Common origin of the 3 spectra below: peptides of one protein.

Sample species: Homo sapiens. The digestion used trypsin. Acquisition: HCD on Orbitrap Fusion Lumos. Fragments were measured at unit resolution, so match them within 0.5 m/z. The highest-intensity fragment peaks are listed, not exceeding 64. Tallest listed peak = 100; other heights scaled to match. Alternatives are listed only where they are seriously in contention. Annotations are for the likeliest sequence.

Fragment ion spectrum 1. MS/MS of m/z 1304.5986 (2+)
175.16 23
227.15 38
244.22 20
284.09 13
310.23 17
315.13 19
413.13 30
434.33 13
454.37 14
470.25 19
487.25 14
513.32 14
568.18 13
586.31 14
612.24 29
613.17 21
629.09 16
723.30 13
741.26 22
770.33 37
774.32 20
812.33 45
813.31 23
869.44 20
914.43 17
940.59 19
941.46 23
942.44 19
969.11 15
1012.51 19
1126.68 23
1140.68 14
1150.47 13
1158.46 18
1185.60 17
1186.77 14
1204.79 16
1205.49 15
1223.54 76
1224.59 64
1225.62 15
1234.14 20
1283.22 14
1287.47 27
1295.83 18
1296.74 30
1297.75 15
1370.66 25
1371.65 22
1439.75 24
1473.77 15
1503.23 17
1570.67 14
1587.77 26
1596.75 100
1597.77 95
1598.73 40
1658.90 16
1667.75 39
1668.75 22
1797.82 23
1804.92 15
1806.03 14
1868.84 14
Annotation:
m/z 310.23: y2 +YK
m/z 770.33: y6
m/z 869.44: y7 +V
m/z 940.59: y8 +A
m/z 1126.68: y10 +GE
m/z 1223.54: y11 +P
m/z 1370.66: y12 +F
m/z 1596.75: y14 +PE
m/z 1667.75: y15 +A
m/z 1204.79: y22 2+
m/z 741.26: b7
m/z 812.33: b8 +A
m/z 941.46: b9 +E
m/z 1012.51: b10 +A
m/z 1205.49: y11-H2O
m/z 723.30: b7-H2O
m/z 1295.83: prec-H2O 2+
m/z 813.31: b8 M+1
m/z 1224.59: y11 M+1
m/z 1371.65: y12 M+1
m/z 1597.77: y14 M+1
Peptide: LSPEWGAAEAPEFPGEAVSEDEYK [90%]

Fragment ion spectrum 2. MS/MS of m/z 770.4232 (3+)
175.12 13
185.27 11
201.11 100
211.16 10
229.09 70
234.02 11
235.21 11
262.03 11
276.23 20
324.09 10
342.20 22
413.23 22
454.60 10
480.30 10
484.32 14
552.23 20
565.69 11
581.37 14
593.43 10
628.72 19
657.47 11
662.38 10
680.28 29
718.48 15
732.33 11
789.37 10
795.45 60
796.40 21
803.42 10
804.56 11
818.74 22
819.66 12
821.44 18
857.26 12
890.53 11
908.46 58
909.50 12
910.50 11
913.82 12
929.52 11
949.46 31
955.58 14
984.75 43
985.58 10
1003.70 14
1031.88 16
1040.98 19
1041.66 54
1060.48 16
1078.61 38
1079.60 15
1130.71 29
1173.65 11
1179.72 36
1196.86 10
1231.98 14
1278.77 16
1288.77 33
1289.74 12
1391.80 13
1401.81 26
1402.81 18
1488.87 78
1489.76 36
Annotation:
m/z 175.12: y1 +R
m/z 276.23: y2 +T
m/z 552.23: y4 +FE
m/z 680.28: y5 +Q
m/z 795.45: y6 +D
m/z 908.46: y7 +L
m/z 1078.61: y9 +GL
m/z 1179.72: y10 +T
m/z 1278.77: y11 +V
m/z 1391.80: y12 +L
m/z 1488.87: y13 +P
m/z 857.26: y15 2+ +SH
m/z 913.82: y16 2+ +L
m/z 949.46: y17 2+ +A
m/z 984.75: y18 2+ +A
m/z 1040.98: y19 2+ +L
m/z 732.33: y20 3+ +I
m/z 229.09: b2 +DI
m/z 342.20: b3 +L
m/z 413.23: b4 +A
m/z 484.32: b5 +A
m/z 821.44: b8 +LSH
m/z 1130.71: b11 +PLV
m/z 1288.77: b13 +TG
m/z 1401.81: b14 +L
m/z 662.38: y5-H2O
m/z 1060.48: y9-H2O
m/z 581.37: y10-H2O 2+
m/z 804.56: y14-H2O 2+
m/z 211.16: b2-H2O
m/z 803.42: b8-H2O
m/z 201.11: a2
m/z 890.53: a9 or y7-H2O
m/z 796.40: y6 M+1
m/z 909.50: y7 M+1
m/z 1079.60: y9 M+1
m/z 1289.74: b13 M+1
m/z 1402.81: b14 M+1
m/z 1489.76: y13 M+1
Peptide: DILAALSHPLVTGLLDQFETR [99%]

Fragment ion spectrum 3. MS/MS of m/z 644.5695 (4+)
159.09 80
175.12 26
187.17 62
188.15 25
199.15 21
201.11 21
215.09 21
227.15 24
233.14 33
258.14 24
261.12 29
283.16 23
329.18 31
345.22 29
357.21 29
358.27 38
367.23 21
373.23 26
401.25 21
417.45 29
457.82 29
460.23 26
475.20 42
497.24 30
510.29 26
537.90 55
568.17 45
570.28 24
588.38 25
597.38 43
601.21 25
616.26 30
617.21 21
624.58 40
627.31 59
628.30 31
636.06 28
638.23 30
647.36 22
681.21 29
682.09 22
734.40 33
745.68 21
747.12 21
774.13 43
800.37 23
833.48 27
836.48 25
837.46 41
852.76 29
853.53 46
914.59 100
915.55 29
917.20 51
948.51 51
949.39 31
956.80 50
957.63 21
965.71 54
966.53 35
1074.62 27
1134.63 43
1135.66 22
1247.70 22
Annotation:
m/z 175.12: y1 +R
m/z 373.23: y3 +VV
m/z 187.17: y3 2+
m/z 510.29: y4 +H
m/z 597.38: y5 +S
m/z 734.40: y6 +H
m/z 833.48: y7 +V
m/z 417.45: y7 2+
m/z 948.51: y8 +D
m/z 1134.63: y9 +W
m/z 1247.70: y10 +L
m/z 624.58: y10 2+
m/z 681.21: y11 2+ +L
m/z 745.68: y12 2+ +E
m/z 774.13: y13 2+ +G
m/z 917.20: y17 2+
m/z 965.71: y18 2+ +P
m/z 261.12: b2 +ME
m/z 460.23: b5 +GAA
m/z 800.37: b8 +WPG
m/z 233.14: a2
m/z 159.09: W immonium
m/z 949.39: y8 M+1
m/z 1135.66: y9 M+1
Peptide: MEGAAWPGAGTGELLWDVHSHVVR [99%]

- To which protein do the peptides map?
  Obscurin (OBSCN, Q5VST9).